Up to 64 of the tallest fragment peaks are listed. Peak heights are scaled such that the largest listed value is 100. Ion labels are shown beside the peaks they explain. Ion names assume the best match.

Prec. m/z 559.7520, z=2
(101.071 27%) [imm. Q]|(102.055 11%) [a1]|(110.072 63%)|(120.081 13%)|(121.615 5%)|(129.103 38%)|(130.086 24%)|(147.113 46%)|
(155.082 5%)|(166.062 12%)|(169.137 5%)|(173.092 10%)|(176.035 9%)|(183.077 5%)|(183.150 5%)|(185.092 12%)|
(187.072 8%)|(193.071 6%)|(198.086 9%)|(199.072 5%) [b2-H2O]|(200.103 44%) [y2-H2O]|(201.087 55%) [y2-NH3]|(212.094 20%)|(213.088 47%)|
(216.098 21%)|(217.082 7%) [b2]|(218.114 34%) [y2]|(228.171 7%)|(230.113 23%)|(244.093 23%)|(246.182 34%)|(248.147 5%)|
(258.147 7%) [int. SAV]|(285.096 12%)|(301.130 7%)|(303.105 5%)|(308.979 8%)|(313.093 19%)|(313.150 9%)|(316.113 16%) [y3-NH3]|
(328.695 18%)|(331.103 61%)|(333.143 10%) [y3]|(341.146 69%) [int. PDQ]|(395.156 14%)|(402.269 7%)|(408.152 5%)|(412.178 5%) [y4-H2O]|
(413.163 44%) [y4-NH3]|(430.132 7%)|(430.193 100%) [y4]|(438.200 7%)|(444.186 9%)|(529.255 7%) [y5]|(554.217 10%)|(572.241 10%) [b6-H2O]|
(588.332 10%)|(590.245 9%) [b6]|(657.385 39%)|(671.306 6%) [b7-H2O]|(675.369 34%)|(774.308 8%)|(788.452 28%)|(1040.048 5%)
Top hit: ESSQSAVPDQA
Confidence in the match: secure, 99%
Close rivals: -
Molecular formula: C44H71N13O21
Monoisotopic mass: 1117.4887 Da
Error: +0.6 ppm
Explained intensity: 37%
Protein: Chemotaxis protein CheW (cheW, P39802)
Protein's organism: Bacillus subtilis

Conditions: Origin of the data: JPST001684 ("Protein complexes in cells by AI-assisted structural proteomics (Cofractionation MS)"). Organism of origin: Bacillus subtilis subsp. subtilis str. 168. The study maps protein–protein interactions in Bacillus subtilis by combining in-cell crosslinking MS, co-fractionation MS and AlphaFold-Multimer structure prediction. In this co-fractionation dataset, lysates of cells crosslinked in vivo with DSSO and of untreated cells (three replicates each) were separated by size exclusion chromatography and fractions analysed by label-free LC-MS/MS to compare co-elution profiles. Conditions of this sample: strain: 168. The peptides result from digestion with trypsin. Spectra from Q Exactive.